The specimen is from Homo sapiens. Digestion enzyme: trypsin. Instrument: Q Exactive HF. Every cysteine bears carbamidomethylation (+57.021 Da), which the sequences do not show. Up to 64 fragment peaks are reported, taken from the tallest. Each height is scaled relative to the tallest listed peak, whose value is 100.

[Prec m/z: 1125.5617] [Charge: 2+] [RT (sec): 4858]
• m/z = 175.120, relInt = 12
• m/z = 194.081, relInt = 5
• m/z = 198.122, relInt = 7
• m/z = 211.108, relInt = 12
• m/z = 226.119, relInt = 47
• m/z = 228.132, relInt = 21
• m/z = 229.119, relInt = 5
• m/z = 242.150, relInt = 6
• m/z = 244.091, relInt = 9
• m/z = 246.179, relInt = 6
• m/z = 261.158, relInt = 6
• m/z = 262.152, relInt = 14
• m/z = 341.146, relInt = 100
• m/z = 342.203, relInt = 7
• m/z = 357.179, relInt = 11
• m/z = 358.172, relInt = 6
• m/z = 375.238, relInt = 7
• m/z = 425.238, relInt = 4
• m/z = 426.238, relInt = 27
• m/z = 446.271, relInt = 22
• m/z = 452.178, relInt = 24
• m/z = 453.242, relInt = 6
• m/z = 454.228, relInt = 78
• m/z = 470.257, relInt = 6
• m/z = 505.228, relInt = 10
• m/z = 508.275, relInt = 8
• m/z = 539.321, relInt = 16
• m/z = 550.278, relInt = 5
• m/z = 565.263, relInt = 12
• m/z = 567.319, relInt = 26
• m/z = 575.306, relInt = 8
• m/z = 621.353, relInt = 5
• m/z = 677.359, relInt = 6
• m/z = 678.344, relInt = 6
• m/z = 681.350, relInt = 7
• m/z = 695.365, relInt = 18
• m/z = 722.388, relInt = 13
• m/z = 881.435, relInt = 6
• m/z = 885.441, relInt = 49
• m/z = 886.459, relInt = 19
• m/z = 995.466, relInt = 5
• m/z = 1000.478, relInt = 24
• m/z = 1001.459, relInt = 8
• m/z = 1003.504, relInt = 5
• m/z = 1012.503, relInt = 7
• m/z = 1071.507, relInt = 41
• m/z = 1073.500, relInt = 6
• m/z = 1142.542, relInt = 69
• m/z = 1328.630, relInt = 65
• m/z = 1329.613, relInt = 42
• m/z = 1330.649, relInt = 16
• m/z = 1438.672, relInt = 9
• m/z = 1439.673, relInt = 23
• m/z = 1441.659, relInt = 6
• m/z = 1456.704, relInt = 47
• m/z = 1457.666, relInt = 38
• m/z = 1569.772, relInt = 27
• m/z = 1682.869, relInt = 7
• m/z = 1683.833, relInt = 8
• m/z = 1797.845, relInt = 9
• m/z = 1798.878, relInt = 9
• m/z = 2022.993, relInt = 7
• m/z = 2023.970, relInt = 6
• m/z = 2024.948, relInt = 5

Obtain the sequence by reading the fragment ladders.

Precursor m/z 1125.5617 at 2+ works out to 2249.109 Da neutral mass.

Beginning at water plus a proton (19.018), read the y ions from the C-terminus:
y1 175.120: +156.102 = R
y2 262.152: +87.032 = S
y3 375.238: +113.086 = L/I
y4 446.271: +71.033 = A
y5 575.306: +129.035 = E
y6 722.388: +147.082 = F
y7 885.441: +163.053 = Y
y8 1000.478: +115.037 = D
y9 1071.507: +71.029 = A
y10 1142.542: +71.035 = A
y11 1328.630: +186.088 = W
y12 1456.704: +128.074 = Q
y13 1569.772: +113.068 = L/I
y14 1682.869: +113.097 = L/I
y ion 2022.993: +340.124 = a stretch of undetermined residues
Delta (MH+ - last y): 227.12 = a gap that may be A + R, or L/I + N, or Q + V (this step gives no order)

The b-ion series, read from the N-terminus, with a start of 1.007 (one proton):
b2 228.132: +227.125 = a gap that may be A + R, or L/I + N, or Q + V (this step gives no order)
b4 453.242: +225.110 = a gap that may be P + Q (this step gives no order)
b6 681.350: +228.108 = a gap that may be D + L/I, or E + V, or M + P (this step gives no order)

From b 453.242, y 1682.869 and the neutral mass: 115.01 = D

Putting the steps together: <gap 227.125><gap 225.110>DLLQWAADYFEALSR. This is not a full sequence. Each L may be isoleucine.

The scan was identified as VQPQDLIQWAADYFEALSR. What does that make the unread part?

227.125: VQ, 227.127 by calculation
225.110: PQ, 225.111 by calculation
Calculated mass 2249.112 Da; observed 2249.109 Da.

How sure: 99%
Peak labels:
m/z 175.120: y1
m/z 198.122: QP-CO internal
m/z 211.108: b2-NH3
m/z 226.119: QP internal
m/z 228.132: b2
m/z 229.119: DL internal
m/z 242.150: IQ internal
m/z 244.091: QD internal
m/z 262.152: y2
m/z 341.146: PQD internal
m/z 342.203: DLI internal
m/z 357.179: QDL internal
m/z 375.238: y3
m/z 446.271: y4
m/z 453.242: b4
m/z 454.228: PQDL internal
m/z 575.306: y5
m/z 681.350: b6
m/z 722.388: y6
m/z 885.441: y7
m/z 1000.478: y8
m/z 1003.504: y17-NH3 2+
m/z 1071.507: y9
m/z 1142.542: y10
m/z 1328.630: y11
m/z 1438.672: y12-H2O
m/z 1439.673: y12-NH3
m/z 1456.704: y12
m/z 1569.772: y13
m/z 1682.869: y14
m/z 1797.845: y15
m/z 2022.993: y17